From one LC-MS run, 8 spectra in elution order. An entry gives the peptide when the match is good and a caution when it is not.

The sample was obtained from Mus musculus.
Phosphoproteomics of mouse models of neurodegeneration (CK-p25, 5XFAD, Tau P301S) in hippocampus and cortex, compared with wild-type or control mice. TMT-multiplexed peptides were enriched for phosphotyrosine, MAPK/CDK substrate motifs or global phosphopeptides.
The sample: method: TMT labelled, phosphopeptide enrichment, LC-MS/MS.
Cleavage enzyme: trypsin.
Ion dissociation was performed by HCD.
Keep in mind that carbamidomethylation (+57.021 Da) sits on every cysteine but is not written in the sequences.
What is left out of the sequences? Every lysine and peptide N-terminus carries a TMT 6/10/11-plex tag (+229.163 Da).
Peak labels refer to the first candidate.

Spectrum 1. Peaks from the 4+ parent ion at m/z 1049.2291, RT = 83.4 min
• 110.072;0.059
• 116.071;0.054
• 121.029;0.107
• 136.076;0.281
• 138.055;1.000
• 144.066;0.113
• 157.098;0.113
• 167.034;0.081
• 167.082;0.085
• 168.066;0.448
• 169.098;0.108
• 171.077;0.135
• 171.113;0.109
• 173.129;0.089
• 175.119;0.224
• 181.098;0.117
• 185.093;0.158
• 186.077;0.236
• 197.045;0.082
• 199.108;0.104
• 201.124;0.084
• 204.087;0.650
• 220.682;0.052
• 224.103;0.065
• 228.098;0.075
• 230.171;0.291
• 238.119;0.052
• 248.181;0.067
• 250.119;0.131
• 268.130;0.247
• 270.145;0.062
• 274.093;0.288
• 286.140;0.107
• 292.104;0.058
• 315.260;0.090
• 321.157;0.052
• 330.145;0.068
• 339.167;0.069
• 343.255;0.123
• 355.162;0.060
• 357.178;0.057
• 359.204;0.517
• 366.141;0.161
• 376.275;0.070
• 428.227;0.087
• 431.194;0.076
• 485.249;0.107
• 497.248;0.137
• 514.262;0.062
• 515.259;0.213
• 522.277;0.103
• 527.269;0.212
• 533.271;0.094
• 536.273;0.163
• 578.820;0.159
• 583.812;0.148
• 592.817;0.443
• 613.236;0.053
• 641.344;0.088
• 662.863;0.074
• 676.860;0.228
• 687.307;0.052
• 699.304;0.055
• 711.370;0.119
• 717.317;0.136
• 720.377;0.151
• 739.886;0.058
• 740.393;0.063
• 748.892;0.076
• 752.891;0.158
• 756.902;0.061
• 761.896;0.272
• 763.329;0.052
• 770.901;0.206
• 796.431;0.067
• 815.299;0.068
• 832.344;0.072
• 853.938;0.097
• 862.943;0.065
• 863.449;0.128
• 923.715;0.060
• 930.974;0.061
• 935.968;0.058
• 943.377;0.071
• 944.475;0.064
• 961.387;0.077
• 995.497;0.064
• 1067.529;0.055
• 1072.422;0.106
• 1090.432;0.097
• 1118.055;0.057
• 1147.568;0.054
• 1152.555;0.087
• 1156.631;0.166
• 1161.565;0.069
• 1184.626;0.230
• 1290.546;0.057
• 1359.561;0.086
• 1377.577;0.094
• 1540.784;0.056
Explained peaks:
y1: 175.119
y3: 359.204
y5: 613.236
y7: 815.299
b5: 796.431
b8(2+): 536.273
b9: 1184.626
b9(2+): 592.817
b10(2+): 641.344
b11(2+): 676.860
b12(2+): 720.377
b13: 1540.784
b13(2+): 770.901
b15(2+): 862.943
b16(2+): 944.475
y4-H3PO4: 428.227
y5-H3PO4: 515.259
y7-H3PO4: 717.317
y8-H3PO4: 832.344
y9-H3PO4: 961.387
y10-H3PO4: 1090.432
y12-H3PO4: 1290.546
y13-H3PO4: 1377.577
b8-H2O(2+): 527.269
b9-H2O(2+): 583.812
b12-H2O(2+): 711.370
b13-H2O(2+): 761.896
b15-H2O(2+): 853.938
b16-NH3(2+): 935.968
b21-NH3(2+): 1152.555
a9: 1156.631
internal-STP-H2O: 268.130
internal-STP: 286.140
internal-PAST: 357.178
imm(H): 110.072
imm(Y): 136.076
whole tag: 230.171
b15(2+) M+1: 863.449
Likeliest peptide: SRGEHSSTLPASTPSYTSGTSPTSLSSLEEDSDSS[Phospho]PSR 95%
Molecular formula: C165[13C]4H271N47[15N]O74P
Precursor mass error: +2.7 ppm
From protein: Protein bassoon (Bsn, O88737)
Stretches of unproven order: S1-H5, S6-T8, P14-S15, T17-D31, S32-D33, S34-S35, P36-S37

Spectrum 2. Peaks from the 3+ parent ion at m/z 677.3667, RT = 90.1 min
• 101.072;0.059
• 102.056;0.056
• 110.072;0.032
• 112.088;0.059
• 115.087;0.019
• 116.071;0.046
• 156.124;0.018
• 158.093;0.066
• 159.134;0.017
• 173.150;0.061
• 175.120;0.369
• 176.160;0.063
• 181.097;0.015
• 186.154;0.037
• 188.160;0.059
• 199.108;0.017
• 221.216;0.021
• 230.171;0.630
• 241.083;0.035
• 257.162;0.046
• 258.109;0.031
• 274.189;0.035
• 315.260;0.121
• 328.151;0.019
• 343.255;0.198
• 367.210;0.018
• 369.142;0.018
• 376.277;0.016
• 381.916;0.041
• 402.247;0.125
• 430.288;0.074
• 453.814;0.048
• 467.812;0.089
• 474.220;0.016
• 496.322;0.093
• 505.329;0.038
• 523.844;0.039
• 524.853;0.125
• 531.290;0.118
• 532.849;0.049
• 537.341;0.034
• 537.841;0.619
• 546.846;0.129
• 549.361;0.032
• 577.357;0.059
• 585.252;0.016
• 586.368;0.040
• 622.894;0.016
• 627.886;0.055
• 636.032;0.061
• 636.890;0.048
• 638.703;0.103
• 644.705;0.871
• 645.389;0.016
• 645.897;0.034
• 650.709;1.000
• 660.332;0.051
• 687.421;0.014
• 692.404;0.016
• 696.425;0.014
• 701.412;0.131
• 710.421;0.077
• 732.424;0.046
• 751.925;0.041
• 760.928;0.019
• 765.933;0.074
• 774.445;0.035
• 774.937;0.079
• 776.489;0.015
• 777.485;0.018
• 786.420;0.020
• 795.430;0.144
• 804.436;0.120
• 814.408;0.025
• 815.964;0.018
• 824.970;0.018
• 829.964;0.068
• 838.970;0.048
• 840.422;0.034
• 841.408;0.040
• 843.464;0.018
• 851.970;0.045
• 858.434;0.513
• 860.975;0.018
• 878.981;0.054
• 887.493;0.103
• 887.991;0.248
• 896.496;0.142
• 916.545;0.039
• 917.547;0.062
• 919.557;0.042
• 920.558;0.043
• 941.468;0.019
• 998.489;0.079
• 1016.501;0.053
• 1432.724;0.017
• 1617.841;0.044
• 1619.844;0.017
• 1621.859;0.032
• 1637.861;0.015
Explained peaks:
y1: 175.120
y2: 274.189
y3: 402.247
y4: 531.290
y5: 660.332
y7: 858.434
b1: 343.255
b2: 430.288
b3: 577.357
b4(2+): 467.812
b5(2+): 496.322
y1-NH3: 158.093
y2-NH3: 257.162
y7-H2O: 840.422
y7-NH3: 841.408
y8-H3PO4: 941.468
y9-H3PO4: 998.489
y12-H3PO4(2+): 795.430
b6-H3PO4(2+): 537.841
b7-H3PO4(2+): 586.368
b8-H3PO4(2+): 636.890
b9-H3PO4(2+): 701.412
b10-H3PO4(2+): 765.933
b11-H3PO4(2+): 829.964
a1: 315.260
a3: 549.361
prec-H3PO4(3+): 644.705
internal-PT-H2O: 181.097
internal-PT: 199.108
internal-EQ: 258.109
internal-PTE: 328.151
internal-PTEEQ: 585.252
imm(Q): 101.072
imm(E): 102.056
imm(R-NH3): 112.088
whole tag: 230.171
Likeliest peptide: ISFKGT[Phospho]PTEEQVR 99%
Molecular formula: C81[13C]8H147N20[15N]2O29P
Precursor mass error: +6.5 ppm
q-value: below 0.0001
From protein: RasGAP-activating-like protein 1 (Rasal1, Q9Z268)
Stretches of unproven order: P7-T8

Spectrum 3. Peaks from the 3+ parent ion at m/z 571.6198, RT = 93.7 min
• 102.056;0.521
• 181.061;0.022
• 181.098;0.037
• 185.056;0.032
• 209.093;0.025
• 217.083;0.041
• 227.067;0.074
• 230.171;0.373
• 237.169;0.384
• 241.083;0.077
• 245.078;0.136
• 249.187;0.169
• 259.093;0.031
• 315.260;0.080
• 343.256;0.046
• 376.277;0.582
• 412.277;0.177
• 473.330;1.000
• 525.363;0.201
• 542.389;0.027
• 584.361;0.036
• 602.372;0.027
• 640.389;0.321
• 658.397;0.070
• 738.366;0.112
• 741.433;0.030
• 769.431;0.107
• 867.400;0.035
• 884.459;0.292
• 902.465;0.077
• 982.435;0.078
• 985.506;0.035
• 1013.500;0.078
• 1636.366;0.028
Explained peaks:
y1: 376.277
y2: 473.330
y2(2+): 237.169
y3: 602.372
b1: 343.256
b4: 738.366
b5: 867.400
b6: 982.435
y3-H2O: 584.361
b2-H3PO4: 412.277
b3-H3PO4: 525.363
b4-H3PO4: 640.389
b5-H3PO4: 769.431
b6-H3PO4: 884.459
b7-H3PO4: 1013.500
a1: 315.260
internal-DE-CO: 217.083
internal-DE-H2O: 227.067
internal-EE-H2O: 241.083
internal-DE: 245.078
internal-EE: 259.093
imm(E): 102.056
whole tag: 230.171
Likeliest peptide: LS[Phospho]LDEDEEPK 99%
Molecular formula: C65[13C]8H120N13[15N]2O29P
Precursor mass error: +3.1 ppm
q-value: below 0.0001
From protein: Adhesion G protein-coupled receptor B2 (Adgrb2, Q8CGM1)
Stretches of unproven order: S2-D4

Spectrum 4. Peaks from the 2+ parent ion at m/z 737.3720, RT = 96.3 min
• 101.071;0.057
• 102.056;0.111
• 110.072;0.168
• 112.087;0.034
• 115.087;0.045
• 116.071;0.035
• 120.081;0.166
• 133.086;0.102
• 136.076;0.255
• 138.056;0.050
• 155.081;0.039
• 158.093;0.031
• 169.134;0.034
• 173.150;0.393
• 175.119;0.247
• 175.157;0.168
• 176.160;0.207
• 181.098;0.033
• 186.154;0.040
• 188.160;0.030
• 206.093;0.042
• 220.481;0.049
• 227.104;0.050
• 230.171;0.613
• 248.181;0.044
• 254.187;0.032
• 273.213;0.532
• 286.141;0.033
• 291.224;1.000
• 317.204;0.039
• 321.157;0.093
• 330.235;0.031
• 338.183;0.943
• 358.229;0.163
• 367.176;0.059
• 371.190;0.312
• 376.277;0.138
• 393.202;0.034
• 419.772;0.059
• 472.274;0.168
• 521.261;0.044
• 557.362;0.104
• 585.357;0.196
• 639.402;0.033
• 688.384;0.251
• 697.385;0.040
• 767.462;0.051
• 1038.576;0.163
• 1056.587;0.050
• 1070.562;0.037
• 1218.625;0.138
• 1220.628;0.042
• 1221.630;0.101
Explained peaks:
y1: 175.119
y2: 338.183
b1: 358.229
b2: 472.274
b3: 585.357
y1-NH3: 158.093
y2-NH3: 321.157
b5-H3PO4: 767.462
b8-H3PO4: 1038.576
a1: 330.235
a3: 557.362
prec-H3PO4(2+): 688.384
imm(Q): 101.071
imm(R-NH3): 112.087
imm(Y): 136.076
whole tag: 230.171
Likeliest peptide: QNLLS[Phospho]VGDYR 99%
Molecular formula: C58[13C]4H102N16[15N]O22P
Precursor mass error: +4.5 ppm
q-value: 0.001
Stretches of unproven order: L4-D8

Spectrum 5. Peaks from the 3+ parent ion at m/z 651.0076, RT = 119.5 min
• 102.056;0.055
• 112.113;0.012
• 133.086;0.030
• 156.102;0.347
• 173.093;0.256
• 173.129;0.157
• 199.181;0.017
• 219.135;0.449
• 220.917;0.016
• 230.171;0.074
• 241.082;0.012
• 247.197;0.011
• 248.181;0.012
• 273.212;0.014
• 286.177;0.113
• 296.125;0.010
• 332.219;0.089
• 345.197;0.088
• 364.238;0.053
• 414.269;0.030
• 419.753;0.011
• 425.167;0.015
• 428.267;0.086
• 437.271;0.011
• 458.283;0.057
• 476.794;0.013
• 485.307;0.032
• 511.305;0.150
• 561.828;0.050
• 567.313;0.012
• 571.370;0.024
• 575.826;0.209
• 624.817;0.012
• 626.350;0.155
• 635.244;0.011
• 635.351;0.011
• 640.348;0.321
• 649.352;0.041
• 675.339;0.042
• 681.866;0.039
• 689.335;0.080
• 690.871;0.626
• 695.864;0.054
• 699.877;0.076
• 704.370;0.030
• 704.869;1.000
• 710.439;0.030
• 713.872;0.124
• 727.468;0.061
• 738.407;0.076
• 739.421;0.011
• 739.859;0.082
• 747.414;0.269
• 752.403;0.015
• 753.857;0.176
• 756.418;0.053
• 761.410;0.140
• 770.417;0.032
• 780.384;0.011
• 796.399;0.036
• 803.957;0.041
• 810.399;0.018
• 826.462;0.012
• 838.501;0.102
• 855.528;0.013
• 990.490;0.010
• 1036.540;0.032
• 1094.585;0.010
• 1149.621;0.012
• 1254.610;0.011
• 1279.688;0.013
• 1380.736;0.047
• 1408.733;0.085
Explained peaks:
y9(2+): 635.351
y10(2+): 699.877
b6: 1036.540
b7: 1149.621
y9-H2O(2+): 626.350
y10-H2O: 1380.736
y10-H2O(2+): 690.871
b10-H3PO4(2+): 695.864
imm(E): 102.056
whole tag: 230.171
Likeliest peptide: RS[Phospho]EIIQIT[Phospho]TGSK 25% or RS[Phospho]EIIQITT[Phospho]GSK 20% or RS[Phospho]EIIQITTGS[Phospho]K 10% or RSEIIQIT[Phospho]T[Phospho]GSK 10% or something unlisted 35%
The site of the modification is ambiguous.

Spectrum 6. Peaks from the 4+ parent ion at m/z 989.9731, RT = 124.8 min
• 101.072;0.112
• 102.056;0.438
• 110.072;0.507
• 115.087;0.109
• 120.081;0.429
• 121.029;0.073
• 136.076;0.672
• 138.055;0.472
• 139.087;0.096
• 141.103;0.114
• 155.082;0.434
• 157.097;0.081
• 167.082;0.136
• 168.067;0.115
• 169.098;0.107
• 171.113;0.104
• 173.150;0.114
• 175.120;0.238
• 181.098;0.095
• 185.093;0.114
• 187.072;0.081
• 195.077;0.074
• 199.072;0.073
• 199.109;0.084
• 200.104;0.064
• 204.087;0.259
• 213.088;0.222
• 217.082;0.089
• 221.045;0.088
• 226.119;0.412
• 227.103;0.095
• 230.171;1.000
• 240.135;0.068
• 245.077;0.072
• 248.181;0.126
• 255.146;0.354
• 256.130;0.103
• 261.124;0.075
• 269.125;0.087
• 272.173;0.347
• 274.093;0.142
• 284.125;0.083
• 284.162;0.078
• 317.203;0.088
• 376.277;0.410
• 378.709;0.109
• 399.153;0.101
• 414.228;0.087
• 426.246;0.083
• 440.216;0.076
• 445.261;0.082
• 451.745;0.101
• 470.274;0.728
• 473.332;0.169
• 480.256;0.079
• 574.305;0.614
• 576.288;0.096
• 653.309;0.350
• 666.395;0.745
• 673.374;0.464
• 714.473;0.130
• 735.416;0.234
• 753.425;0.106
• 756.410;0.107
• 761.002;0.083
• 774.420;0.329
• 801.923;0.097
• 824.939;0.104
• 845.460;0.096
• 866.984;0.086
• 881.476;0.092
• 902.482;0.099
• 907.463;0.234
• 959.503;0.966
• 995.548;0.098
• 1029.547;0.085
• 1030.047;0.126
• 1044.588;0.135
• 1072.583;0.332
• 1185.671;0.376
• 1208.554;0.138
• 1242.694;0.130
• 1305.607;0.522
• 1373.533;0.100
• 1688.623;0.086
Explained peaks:
y1: 175.120
y2: 272.173
y4: 470.274
y6: 666.395
b1: 317.203
b2: 445.261
b3: 574.305
b4: 673.374
b5: 774.420
b6: 845.460
b7: 902.482
b8: 959.503
b9: 1072.583
b10: 1185.671
b11: 1242.694
y2-NH3: 255.146
y7-H3PO4: 735.416
y9-H3PO4: 907.463
y12-H3PO4: 1208.554
y13-H3PO4: 1305.607
y13-H3PO4(2+): 653.309
b5-H2O: 756.410
b19-H3PO4(2+): 1029.547
a9: 1044.588
internal-GP: 155.082
internal-PS-CO: 157.097
internal-PS-H2O: 167.082
internal-GI: 171.113
internal-TP-H2O: 181.098
internal-PS: 185.093
internal-GE: 187.072
internal-TP: 199.109
internal-ED-CO: 217.082
internal-ED: 245.077
internal-TPG: 256.130
internal-PGN: 269.125
internal-PGE: 284.125
internal-PGED: 399.153
imm(Q): 101.072
imm(E): 102.056
imm(H): 110.072
whole tag: 230.171
b19-H3PO4(2+) M+1: 1030.047
Likeliest peptide: SQEVTAGGILGPGNHLLDS[Phospho]PSLTPGEDGDS[Phospho]PVPTPR 75% or SQEVTAGGILGPGNHLLDSPSLT[Phospho]PGEDGDS[Phospho]PVPTPR 15% or SQEVTAGGILGPGNHLLDSPS[Phospho]LTPGEDGDS[Phospho]PVPTPR 10%
The site of the modification is ambiguous.
From protein: Chromodomain-helicase-DNA-binding protein 8 (Chd8, Q09XV5)

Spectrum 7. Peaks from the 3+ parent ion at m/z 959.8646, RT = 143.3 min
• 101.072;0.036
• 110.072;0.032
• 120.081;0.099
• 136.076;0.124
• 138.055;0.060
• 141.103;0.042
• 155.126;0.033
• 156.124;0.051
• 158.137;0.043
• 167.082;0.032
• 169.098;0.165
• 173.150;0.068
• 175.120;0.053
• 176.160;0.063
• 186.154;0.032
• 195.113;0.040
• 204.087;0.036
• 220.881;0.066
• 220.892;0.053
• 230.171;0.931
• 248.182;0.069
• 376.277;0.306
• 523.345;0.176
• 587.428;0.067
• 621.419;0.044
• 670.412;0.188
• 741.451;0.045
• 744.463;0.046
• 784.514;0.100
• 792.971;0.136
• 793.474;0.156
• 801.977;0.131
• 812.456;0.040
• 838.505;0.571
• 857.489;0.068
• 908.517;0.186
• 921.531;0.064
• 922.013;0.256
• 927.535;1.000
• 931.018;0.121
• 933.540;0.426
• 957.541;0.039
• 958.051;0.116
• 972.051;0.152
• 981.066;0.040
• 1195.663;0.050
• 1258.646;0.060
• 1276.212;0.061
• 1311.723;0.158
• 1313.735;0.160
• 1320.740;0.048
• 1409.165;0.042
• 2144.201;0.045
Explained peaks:
y1: 376.277
y2: 523.345
y3: 670.412
y4: 741.451
y5: 838.505
y8: 1195.663
b1: 587.428
b3-H3PO4: 784.514
b9-H3PO4(2+): 792.971
b10-H3PO4(2+): 857.489
b11-H3PO4(2+): 922.013
imm(Q): 101.072
imm(F): 120.081
whole tag: 230.171
b9-H3PO4(2+) M+1: 793.474
Likeliest peptide: KQS[Phospho]GKAAEDEEVPAFFK 99%
Molecular formula: C116[13C]16H210N25[15N]4O39P
Precursor mass error: +7.8 ppm
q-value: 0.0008
From protein: Dihydropyrimidinase-related protein 2 (Dpysl2, A0AAQ4VMY7)
Stretches of unproven order: Q2-D9, E10-V12

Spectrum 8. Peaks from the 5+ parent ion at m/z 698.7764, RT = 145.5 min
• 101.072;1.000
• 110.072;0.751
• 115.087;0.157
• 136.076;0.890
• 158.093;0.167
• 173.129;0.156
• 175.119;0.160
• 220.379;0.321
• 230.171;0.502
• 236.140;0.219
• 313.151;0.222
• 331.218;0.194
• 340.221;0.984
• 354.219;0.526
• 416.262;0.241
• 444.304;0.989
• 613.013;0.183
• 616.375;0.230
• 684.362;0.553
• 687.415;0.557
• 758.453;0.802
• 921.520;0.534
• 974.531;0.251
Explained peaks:
y1: 175.119
y3: 416.262
y5: 616.375
y6: 687.415
y7: 758.453
y8: 921.520
b1: 331.218
b2: 444.304
y1-NH3: 158.093
b11-H3PO4(2+): 684.362
internal-PSQ: 313.151
imm(Q): 101.072
imm(H): 110.072
imm(Y): 136.076
whole tag: 230.171
Likeliest peptide: TLPS[Phospho]PPPEEAHLPLAGQVPSQLYAASLLQR 90%
Molecular formula: C152[13C]4H251N39[15N]O48P
Precursor mass error: +5.3 ppm
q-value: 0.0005
From protein: Protein bassoon (Bsn, O88737)
Stretches of unproven order: P3-L22, S26-L27, L28-Q29